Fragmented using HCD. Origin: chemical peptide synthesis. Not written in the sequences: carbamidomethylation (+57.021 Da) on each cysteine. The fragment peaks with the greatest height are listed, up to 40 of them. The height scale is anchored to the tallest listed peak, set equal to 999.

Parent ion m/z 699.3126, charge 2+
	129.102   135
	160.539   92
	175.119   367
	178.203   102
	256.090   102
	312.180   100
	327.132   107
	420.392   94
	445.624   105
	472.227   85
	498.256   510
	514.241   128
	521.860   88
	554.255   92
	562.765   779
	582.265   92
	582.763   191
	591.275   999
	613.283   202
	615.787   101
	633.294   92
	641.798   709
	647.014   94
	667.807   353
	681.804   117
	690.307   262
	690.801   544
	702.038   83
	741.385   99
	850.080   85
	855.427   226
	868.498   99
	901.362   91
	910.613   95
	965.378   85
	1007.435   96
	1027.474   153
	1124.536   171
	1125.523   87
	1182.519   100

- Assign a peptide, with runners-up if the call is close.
  DTGPGDNKDWHR [very high, 99%]

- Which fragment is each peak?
  175.119: y1, 256.090: b3-H2O, 312.180: y2, 327.132: internal GPGD, 498.256: y3, 514.241: y8^2+, 554.255: y9-NH3^2+, 562.765: y9^2+, 582.265: y10-H2O^2+, 582.763: y10-NH3^2+, 591.275: y10^2+, 613.283: y4, 633.294: y11-NH3^2+, 641.798: y11^2+, 690.307: p-H2O^2+, 690.801: p-NH3^2+, 741.385: y5, 855.427: y6, 1027.474: y8, 1124.536: y9

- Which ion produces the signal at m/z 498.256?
  What appears at m/z 498.256 is y3, namely the last 3 residues (WHR), charge 1+.

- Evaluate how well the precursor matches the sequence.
  Referenced to the computed m/z of 699.3133, the error is -1.0 ppm.

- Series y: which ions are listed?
  y1, y2, y3, y4, y5, y6, y8, y9, y10 and y11.

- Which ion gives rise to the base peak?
  m/z 591.275 represents y10^2+, namely the last 10 residues (GPGDNKDWHR), charge 2+.